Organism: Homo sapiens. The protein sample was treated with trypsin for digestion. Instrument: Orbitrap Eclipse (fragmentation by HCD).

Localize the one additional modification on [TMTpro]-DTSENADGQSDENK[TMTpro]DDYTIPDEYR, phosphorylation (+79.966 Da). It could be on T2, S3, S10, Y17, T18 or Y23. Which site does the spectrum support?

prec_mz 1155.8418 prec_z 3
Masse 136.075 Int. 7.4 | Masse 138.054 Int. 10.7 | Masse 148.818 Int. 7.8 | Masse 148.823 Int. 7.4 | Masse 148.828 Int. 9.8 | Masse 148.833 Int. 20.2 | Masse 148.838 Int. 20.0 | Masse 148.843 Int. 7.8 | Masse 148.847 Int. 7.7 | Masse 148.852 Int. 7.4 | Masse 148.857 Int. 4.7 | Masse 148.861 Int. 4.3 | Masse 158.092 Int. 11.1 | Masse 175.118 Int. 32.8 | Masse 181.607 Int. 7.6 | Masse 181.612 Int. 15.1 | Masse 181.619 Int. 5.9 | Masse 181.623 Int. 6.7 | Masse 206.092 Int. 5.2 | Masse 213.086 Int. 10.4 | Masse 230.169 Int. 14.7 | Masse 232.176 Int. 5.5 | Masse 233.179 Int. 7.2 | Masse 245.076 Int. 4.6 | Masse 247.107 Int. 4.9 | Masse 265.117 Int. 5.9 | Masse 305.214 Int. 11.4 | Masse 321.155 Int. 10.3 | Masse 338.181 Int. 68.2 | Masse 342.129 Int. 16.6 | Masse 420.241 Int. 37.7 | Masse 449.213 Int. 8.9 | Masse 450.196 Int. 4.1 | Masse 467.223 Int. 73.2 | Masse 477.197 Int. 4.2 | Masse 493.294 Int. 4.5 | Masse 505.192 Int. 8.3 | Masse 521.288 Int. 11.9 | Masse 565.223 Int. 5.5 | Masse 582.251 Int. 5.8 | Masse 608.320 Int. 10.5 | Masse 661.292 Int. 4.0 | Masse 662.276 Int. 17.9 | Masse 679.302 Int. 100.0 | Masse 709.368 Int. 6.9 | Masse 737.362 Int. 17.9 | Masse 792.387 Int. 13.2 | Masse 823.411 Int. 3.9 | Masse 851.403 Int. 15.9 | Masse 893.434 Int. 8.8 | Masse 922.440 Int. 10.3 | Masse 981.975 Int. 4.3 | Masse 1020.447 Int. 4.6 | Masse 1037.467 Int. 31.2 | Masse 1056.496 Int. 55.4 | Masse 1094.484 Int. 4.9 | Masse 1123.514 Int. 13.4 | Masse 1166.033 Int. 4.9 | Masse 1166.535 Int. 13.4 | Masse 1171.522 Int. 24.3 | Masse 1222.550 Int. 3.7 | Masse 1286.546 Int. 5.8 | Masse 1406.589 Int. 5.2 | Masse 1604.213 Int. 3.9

Evidence: b3 at 608.320, b4 at 737.362 and b7 at 1037.467. Fits S10. Does not fit S3. Checked against y8 at 1056.496, y9 at 1171.522 and y10 at 1286.546: S10 fits, no fit for Y17. The observation of b2 at 521.288, b4 at 737.362 and b7 at 1037.467 is consistent with S10 and inconsistent with T2. Localized to S10: [TMTpro]-DTSENADGQS[Phospho]DENK[TMTpro]DDYTIPDEYR.

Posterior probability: 0.99
Peak identities:
136.075 imm(Y)
158.092 y1-NH3
175.118 y1
213.086 internal PD
245.076 internal DE
247.107 internal YT-H2O
265.117 internal YT
305.214 whole tag
321.155 y2-NH3
338.181 y2
342.129 internal PDE
420.241 b1
449.213 y3-H2O
450.196 y3-NH3
467.223 y3
493.294 a2
505.192 internal PDEY
521.288 b2
565.223 y4-NH3
582.251 y4
608.320 b3
661.292 y5-H2O
662.276 y5-NH3
679.302 y5
709.368 a4
737.362 b4
792.387 y6
823.411 a5
851.403 b5
893.434 y7
922.440 b6
1020.447 b7-NH3
1037.467 b7
1056.496 y8
1094.484 b8
1166.033 y17-H3PO4 2+
1166.535 y17-H3PO4 2+ isotope
1171.522 y9
1222.550 b9
1286.546 y10
1406.589 b11-H3PO4